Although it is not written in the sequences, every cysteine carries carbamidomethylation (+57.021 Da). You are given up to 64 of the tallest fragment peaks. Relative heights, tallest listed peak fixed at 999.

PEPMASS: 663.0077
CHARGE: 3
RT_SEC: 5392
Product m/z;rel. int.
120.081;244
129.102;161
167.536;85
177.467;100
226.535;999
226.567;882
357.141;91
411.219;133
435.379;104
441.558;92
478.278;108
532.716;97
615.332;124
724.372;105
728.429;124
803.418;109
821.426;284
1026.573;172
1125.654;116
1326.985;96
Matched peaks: y4+ = 478.278, y5+ = 615.332, y6+ = 728.429, y9+ = 1026.573, y10+ = 1125.654, immonium F = 120.081
Suggested sequence: LSM(ox)AEQDAVNALLHFGVR - highly likely
Calculated monoisotopic mass: 1985.9993 Da
Cleavages seen: 5 of 17
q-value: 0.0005
Neutral mass: 1986.001 Da
Order not shown by the fragments: L1-A8, N10-L12, F15-R18

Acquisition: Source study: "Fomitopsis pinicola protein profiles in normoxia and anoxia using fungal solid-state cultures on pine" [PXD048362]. The sample was prepared from Fomitopsis pinicola. enzyme=trypsin. Measured on Orbitrap Exploris 480.